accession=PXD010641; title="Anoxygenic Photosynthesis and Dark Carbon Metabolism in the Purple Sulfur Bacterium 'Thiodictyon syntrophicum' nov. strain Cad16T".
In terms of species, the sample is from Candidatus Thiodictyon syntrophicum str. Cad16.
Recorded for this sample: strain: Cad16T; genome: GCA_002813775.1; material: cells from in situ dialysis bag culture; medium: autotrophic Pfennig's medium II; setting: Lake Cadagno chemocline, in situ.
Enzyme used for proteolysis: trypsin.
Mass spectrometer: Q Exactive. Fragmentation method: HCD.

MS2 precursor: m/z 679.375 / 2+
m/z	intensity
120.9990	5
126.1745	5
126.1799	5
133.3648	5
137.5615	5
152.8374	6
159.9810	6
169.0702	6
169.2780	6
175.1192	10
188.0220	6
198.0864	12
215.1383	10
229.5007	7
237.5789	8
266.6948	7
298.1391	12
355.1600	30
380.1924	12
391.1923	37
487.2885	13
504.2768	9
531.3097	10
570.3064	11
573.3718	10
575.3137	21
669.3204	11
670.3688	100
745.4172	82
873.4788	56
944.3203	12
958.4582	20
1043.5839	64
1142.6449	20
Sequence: QSVGLQGLAISER
Est. probability: 0.99
Mods: none
Elemental formula: C57H100N18O20
Theoretical neutral mass: 1356.7361 Da
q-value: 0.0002
Neutral mass: 1356.735 Da
Order not shown by the fragments: Q1-S2, G4-L5, G7-L8, S11-E12
Labelled peaks: 175.12: y1, 391.19: y3, 504.28: y4, 575.31: y5, 745.42: y7, 873.48: y8, 1043.58: y10, 1142.64: y11, 198.09: b2-H2O, 298.14: b3-NH3, 355.16: b4-NH3, 670.37: prec-H2O²⁺